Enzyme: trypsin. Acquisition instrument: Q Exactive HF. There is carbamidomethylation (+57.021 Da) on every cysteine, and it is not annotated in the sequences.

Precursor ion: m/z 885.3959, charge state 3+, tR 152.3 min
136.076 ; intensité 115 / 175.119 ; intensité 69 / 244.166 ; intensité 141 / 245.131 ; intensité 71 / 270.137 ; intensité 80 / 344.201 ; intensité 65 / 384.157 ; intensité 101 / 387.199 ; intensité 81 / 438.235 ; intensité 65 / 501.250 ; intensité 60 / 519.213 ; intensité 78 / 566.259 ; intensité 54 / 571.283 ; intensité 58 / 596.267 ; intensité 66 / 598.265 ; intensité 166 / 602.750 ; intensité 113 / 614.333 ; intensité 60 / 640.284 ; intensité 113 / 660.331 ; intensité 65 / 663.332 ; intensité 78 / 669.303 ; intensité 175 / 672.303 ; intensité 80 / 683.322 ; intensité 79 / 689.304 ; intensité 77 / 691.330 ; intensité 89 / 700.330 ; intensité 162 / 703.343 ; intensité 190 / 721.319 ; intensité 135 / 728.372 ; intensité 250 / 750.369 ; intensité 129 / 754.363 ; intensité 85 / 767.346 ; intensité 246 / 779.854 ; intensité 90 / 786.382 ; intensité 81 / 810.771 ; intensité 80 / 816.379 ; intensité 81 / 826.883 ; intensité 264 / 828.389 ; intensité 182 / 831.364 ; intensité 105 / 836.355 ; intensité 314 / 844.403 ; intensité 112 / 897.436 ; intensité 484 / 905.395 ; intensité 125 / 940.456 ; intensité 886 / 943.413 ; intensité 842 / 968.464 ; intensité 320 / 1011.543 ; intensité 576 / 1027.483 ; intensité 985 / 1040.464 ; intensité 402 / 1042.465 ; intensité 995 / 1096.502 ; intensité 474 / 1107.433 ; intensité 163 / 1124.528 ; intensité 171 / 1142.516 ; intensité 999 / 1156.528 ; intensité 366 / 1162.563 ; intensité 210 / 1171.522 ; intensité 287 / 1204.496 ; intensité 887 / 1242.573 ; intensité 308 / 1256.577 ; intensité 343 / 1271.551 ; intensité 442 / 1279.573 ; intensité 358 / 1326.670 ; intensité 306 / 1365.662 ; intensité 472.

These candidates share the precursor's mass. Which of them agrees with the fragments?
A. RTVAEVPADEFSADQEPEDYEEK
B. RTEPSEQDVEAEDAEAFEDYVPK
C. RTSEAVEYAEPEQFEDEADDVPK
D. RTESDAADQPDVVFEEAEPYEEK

Answer B: RTEPSEQDVEAEDAEAFEDYVPK. How many b and y ions does each candidate match? 0 for A, 11 for B, 2 for C and 1 for D.

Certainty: secure
What each peak is:
imm Y	136.076
y(2)	244.166
b(3)	387.199
b(5)	571.283
b(6)	700.330
y(6)	750.369
b(7)	828.389
y(7)	897.436
y(16)-NH3²⁺	905.395
b(8)	943.413
y(8)	968.464
b(10)	1171.522
b(11)	1242.573
Likely co-fragmented peptide: GSEDGKFDFLYDHDSPDNIYYR/3 at m/z 885.06, with y(1) 175.119, y(3) 501.250, y(4) 614.333, b(7) 721.319, y(5) 728.372, y(7) 940.456, y(8) 1027.483, b(10) 1096.502, y(9) 1142.516, y(10) 1279.573